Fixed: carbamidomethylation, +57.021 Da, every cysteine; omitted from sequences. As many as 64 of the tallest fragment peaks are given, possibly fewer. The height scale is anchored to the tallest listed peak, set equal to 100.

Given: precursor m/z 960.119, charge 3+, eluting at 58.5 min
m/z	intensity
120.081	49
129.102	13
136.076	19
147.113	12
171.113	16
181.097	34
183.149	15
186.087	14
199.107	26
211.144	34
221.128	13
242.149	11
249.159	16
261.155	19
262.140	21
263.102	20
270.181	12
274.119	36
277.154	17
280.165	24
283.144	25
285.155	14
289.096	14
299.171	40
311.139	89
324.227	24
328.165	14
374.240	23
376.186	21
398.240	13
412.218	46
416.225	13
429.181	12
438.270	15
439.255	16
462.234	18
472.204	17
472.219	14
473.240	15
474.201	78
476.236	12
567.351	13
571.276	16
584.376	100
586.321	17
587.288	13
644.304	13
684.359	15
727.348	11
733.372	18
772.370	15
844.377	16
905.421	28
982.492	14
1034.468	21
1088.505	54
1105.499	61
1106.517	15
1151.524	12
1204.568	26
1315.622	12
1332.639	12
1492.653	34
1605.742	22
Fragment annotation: 147.113 y1 +K; 262.140 y2 +D; 476.236 y4 +DV; 733.372 y6 +KE; 905.421 y8 +GD; 1034.468 y9 +E; 1105.499 y10 +A; 1204.568 y11 +V; 1492.653 y13 +CQ; 1605.742 y14 +I; 1088.505 y20++; 129.102 y1-H2O; 274.119 b2-H2O; 472.219 b4-H2O; 299.171 int. QVA; 412.218 int. PTVN; 472.204 int. PSTGE; 571.276 int. PSTGEV; 120.081 Imm-F
Proposed sequence: (carb)-TFPTVNPSTGEVICQVAEGDKEDVDK 0.90
Calculated mass: 2877.3338 Da; Bond coverage: 11 of 25; Source protein: Aldehyde dehydrogenase, mitochondrial (ALDH2, P05091); Organism: Homo sapiens; Neutral mass: 2877.335 Da; Order not fixed by the main ion series: T1-N6, P7-V12, C14-Q15, G19-D20, K21-E22, D23-V24

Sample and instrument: Material from Homo sapiens was analysed. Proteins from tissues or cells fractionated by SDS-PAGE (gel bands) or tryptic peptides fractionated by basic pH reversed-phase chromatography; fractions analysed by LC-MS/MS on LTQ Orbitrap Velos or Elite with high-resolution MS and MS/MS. Sample details: clinical group: histologically normal; time: adult; material: monocytes; extract: basic reversed-phase peptide fractionation; method: basic reversed-phase fractionation, LTQ Orbitrap Elite; fraction: 03. Digestion was done with trypsin. Fragmentation technique: HCD.